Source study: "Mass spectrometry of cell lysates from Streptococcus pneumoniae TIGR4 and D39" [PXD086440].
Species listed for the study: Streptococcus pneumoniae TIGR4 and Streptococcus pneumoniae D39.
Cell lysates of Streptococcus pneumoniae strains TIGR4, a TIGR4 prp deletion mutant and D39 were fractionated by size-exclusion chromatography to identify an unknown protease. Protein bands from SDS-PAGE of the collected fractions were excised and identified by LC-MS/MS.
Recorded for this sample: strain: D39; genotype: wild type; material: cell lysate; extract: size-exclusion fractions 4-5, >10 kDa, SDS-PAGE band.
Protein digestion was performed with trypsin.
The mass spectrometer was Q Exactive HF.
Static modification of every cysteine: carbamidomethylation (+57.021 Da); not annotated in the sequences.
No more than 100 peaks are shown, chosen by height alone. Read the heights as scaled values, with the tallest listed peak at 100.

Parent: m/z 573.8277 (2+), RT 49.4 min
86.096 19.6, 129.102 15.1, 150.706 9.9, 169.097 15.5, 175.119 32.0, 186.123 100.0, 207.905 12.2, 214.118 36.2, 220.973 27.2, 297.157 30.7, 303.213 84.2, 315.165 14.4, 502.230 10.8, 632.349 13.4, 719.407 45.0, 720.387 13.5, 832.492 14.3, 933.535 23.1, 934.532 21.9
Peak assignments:
175.119  y1
303.213  y2
719.407  y6
832.492  y7
933.535  y8
214.118  b2
315.165  b3
297.157  b3-H2O
186.123  a2
86.096  L/I immonium
934.532  y8 M+1
Leading candidate: NVTLSLTDKR [confident]
Modified residues: none
Calculated mass: 1145.6404 Da
Share of listed intensity explained: 78%
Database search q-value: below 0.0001
Source protein: DNA topoisomerase 4 subunit B (parE, Q59961)
Protein positions: 206-215
Precursor neutral mass: 1145.641 Da